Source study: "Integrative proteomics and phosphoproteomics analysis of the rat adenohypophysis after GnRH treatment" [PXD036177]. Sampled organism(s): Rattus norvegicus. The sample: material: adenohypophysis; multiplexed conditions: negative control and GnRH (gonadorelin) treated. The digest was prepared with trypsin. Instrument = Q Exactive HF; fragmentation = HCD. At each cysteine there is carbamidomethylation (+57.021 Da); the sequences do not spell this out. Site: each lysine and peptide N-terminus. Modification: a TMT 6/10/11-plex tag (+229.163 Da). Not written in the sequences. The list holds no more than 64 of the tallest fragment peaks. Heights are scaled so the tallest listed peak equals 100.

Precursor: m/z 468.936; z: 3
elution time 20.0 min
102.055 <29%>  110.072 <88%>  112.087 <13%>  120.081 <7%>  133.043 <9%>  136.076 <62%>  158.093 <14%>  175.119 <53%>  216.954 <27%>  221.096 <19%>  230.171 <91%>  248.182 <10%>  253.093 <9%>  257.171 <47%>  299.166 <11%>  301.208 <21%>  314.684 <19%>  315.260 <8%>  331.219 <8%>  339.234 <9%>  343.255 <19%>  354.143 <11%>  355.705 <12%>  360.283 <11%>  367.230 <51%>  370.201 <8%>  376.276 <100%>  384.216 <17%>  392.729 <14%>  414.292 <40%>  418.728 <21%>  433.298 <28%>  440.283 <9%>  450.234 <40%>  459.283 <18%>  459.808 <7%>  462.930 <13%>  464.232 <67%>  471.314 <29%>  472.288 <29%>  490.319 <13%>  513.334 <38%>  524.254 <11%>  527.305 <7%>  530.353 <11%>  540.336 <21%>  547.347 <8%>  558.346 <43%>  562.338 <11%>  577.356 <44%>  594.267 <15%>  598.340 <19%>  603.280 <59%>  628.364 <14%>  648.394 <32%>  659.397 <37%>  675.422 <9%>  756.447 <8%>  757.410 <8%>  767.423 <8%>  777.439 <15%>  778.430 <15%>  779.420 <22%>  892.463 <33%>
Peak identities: y1 376.276, y2 513.334, y2++ 257.171, y3 628.364, y3++ 314.684, y4 757.410, b1 301.208, b2 414.292, b3 577.356, b4 648.394, b5 777.439, b6 892.463, y4-H2O++ 370.201, p-H2O+++ 462.930, E immonium 102.055, H immonium 110.072, Y immonium 136.076, tag ion 230.171
First choice: AIYAEDHK
Confidence: 0.99
Alternatives: -
Modified residues: only the fixed ones | Monoisotopic mass: 1403.7815 Da | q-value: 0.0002 | From protein: Vacuolar fusion protein MON1 homolog (Mon1b, A0A8I6G3S1) | Taxon: Rattus norvegicus | Neutral mass: 1403.786 Da | Residues the ladder does not order: none